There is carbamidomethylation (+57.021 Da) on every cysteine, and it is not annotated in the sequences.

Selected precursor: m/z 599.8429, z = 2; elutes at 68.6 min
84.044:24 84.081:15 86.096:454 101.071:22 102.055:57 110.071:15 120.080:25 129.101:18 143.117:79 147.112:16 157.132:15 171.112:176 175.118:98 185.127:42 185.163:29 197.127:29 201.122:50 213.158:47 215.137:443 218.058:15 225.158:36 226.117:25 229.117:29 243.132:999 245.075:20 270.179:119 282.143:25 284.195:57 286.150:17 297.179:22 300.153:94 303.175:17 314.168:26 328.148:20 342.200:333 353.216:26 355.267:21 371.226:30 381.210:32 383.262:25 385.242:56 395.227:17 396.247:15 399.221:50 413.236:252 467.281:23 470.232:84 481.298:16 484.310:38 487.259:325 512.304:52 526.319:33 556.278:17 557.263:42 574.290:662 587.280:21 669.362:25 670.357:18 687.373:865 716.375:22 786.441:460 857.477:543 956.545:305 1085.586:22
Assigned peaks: y1 (175.118); y2 (303.175); y4 (487.259); y5 (574.290); y6 (687.373); y7 (786.441); y8 (857.477); y9 (956.545); y10 (1085.586); b2 (243.132); b3 (342.200); b4 (413.236); b5 (512.304); y2-NH3 (286.150); y4-NH3 (470.232); y5-H2O (556.278); y5-NH3 (557.263); y6-H2O (669.362); b4-H2O (395.227); a2 (215.137); a4 (385.242); a5 (484.310); int. VA-CO (143.117); int. VA (171.112); int. VL-CO (185.163); int. LS (201.122); int. VL (213.158); int. EV (229.117); int. VAV (270.179); int. EVA-H2O (282.143); int. AVL (284.195); int. EVA (300.153); int. AVLS (371.226); int. VAVL (383.262); int. EVAV (399.221); imm. E-H2O (84.044); imm. L/I (86.096); imm. Q (101.071); imm. E (102.055)
Match: LEVAVLSPSQR (prob. 99%)
Calculated mass: 1197.6717 Da; Mass error: -0.4 ppm; Bond coverage: 9 of 10; Neutral mass: 1197.671 Da; Stretches of unproven order: P8-S9

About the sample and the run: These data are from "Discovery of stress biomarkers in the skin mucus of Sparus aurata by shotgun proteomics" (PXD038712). Organism(s): Sparus aurata. Sample conditions: material: skin mucus; treatment: repeated net-handling. Digested with trypsin. Acquired on Q Exactive.